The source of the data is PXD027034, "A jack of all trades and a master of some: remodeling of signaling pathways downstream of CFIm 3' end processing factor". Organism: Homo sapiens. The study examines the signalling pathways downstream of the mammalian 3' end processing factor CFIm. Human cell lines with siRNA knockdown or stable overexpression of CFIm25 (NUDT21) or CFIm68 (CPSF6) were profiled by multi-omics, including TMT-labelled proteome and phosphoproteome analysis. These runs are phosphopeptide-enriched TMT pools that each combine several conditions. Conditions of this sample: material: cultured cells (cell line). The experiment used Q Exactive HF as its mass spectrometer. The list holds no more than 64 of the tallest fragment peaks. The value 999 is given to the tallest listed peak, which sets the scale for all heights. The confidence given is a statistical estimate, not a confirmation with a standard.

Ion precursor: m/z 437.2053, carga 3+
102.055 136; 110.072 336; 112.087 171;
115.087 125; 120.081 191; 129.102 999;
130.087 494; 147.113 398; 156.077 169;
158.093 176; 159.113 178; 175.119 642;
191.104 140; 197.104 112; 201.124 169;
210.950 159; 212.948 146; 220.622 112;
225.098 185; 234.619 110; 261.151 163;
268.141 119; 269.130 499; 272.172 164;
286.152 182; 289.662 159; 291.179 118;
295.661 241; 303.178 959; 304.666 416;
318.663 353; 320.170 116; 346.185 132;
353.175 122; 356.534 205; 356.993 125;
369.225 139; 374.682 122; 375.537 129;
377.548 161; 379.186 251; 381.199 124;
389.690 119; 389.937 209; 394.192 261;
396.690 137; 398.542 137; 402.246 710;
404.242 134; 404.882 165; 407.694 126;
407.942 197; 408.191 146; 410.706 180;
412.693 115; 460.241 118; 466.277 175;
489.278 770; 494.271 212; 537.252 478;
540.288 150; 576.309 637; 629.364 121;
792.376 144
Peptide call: SHRSS(ph)VSSVGAR
Chance of being right: 70%
Could also be: SHRS(ph)SVSSVGAR 30%
Peaks accounted for, taking the likeliest candidate: imm. H 110.072, imm. R-NH3 112.087, y1-NH3 158.093, y1 175.119, b3++ 191.104, a2 197.104, b2 225.098, b4++ 234.619, b5-H3PO4++ 269.130, y3-NH3 286.152, y3 303.178, b6-H3PO4++ 318.663, b3 381.199, y4 402.246, y11+++ 408.191, y5 489.278, y10-H3PO4++ 494.271, b5-H3PO4 537.252, y6 576.309